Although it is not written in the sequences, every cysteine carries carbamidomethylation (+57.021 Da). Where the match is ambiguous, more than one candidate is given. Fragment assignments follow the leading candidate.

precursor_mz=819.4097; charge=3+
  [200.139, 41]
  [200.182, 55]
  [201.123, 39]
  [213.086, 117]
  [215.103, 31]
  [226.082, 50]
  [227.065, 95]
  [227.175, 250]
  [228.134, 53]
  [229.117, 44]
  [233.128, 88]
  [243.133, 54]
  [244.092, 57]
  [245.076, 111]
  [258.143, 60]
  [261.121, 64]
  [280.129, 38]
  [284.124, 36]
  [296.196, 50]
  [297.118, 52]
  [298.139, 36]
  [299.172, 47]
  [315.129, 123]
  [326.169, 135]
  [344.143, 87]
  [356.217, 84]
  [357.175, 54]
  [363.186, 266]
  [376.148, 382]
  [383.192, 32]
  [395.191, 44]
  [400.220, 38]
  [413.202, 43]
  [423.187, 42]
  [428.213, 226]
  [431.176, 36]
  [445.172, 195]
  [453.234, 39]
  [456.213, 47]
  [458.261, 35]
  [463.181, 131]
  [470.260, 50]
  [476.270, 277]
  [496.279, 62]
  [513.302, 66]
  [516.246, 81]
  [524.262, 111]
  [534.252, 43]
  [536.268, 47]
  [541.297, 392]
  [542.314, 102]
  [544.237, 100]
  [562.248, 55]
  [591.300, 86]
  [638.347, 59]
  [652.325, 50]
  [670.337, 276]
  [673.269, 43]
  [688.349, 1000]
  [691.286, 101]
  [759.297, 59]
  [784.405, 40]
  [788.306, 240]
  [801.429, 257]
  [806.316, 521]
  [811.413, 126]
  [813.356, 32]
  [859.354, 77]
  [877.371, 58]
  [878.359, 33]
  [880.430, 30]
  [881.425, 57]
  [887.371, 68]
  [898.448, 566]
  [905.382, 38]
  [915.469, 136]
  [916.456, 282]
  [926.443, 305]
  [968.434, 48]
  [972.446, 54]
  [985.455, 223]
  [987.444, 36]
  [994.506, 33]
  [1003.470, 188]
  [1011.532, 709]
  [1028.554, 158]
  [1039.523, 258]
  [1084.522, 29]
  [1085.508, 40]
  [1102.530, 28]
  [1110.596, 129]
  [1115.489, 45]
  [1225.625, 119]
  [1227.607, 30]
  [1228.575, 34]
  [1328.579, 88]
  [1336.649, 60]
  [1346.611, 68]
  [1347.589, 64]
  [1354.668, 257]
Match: no peptide assigned

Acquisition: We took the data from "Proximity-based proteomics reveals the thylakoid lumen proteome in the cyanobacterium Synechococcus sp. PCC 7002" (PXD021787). The study covers Synechococcus sp. and Picosynechococcus sp. PCC 7002. Conditions of this sample: strain: PCC 7002; material: cells; medium: A+ medium, 37 °C, continuous light; treatment: biotin-phenol 2.5 mM 30 min then H2O2 10 mM 1 min (APEX2 labelling); extract: streptavidin enrichment of biotinylated proteins, on-bead trypsin digest. Digestion of the proteins employed trypsin. Instrument = Q Exactive HF-X. Charge deconvolution was applied to those fragments whose charge was readable.